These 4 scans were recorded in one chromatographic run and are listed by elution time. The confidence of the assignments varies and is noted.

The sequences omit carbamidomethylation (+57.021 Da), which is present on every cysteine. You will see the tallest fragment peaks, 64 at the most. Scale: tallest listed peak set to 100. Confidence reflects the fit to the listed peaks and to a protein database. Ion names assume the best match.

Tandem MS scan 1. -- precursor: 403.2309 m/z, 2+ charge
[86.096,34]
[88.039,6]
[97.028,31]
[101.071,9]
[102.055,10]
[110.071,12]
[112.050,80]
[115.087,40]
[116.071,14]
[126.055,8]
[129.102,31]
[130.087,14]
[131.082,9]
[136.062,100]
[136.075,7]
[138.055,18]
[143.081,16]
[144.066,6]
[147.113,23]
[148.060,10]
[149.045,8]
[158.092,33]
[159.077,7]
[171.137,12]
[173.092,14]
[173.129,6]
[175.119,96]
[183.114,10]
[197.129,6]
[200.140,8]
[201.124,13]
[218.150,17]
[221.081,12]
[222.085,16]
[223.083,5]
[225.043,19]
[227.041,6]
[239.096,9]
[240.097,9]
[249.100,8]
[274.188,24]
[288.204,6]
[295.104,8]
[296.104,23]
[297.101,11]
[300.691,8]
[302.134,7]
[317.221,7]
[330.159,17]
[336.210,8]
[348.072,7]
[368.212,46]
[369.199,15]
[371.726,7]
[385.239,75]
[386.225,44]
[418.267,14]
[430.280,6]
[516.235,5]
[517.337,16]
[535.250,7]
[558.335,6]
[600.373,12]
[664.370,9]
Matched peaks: none made
Possible sequences: unknown
Neutral mass: 804.447 Da

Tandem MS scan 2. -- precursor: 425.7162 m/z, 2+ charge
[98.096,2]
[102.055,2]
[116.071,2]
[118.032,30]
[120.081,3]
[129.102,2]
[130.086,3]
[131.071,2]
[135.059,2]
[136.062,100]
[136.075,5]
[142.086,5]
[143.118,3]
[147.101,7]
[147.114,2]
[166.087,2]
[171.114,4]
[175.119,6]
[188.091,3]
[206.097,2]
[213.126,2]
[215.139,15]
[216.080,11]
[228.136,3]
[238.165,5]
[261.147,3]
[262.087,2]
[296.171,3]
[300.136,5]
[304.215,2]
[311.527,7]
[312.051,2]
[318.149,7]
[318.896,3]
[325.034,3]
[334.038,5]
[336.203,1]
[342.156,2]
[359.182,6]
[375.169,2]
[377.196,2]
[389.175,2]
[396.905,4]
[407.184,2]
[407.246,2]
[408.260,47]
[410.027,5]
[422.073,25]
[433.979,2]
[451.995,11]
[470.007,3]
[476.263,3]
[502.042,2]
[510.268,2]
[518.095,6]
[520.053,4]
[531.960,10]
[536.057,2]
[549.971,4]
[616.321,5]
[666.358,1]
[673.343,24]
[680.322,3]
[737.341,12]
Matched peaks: none made
Possible sequences: no confident match
Neutral mass: 849.418 Da

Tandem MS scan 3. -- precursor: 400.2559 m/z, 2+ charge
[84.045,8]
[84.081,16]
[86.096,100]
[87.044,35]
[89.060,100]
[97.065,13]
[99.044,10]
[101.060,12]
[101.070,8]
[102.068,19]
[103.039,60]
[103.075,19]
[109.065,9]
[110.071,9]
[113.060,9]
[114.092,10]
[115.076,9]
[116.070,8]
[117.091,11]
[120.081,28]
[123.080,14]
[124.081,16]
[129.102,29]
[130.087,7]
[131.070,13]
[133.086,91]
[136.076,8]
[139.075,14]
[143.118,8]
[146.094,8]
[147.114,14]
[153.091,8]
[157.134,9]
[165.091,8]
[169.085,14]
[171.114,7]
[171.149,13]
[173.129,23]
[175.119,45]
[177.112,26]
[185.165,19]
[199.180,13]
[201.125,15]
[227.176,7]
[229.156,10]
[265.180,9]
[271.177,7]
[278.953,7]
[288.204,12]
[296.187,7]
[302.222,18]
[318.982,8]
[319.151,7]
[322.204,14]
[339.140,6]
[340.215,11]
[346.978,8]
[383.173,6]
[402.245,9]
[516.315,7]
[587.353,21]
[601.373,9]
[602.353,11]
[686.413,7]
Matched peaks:
  86.096 immonium L/I
  175.119 y1
  587.353 y5
  185.165 a2
  288.204 y2
  271.177 y2-17
  516.315 y4
Possible sequences: {"LVADLIR": "fairly confident"}
PTMs: none | Calculated monoisotopic mass: 798.4963 Da | Neutral mass: 798.497 Da | Order taken from the database: L1-V2, D4-L5

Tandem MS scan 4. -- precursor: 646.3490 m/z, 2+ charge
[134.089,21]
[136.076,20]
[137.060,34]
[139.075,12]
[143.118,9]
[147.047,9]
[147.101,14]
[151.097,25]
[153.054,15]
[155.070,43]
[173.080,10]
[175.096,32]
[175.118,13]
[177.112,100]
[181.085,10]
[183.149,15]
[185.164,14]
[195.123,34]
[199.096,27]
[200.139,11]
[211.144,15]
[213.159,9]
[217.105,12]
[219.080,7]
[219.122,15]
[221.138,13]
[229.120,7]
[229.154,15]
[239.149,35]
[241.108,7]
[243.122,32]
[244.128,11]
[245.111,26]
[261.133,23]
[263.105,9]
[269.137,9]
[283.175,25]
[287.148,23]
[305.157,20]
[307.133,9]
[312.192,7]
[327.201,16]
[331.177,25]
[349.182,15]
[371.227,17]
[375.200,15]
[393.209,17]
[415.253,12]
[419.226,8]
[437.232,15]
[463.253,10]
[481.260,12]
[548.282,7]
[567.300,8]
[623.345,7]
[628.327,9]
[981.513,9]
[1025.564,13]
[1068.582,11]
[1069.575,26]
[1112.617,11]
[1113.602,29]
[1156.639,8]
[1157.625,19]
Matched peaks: none made
Possible sequences: no peptide assigned
Neutral mass: 1290.683 Da

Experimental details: Taxonomy: Escherichia coli. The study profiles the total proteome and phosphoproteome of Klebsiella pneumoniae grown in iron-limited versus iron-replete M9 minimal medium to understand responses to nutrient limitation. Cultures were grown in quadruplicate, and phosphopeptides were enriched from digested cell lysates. Enzymatic digestion was performed using trypsin. For these measurements the instrument was Orbitrap Exploris 240 and fragmentation was done by HCD.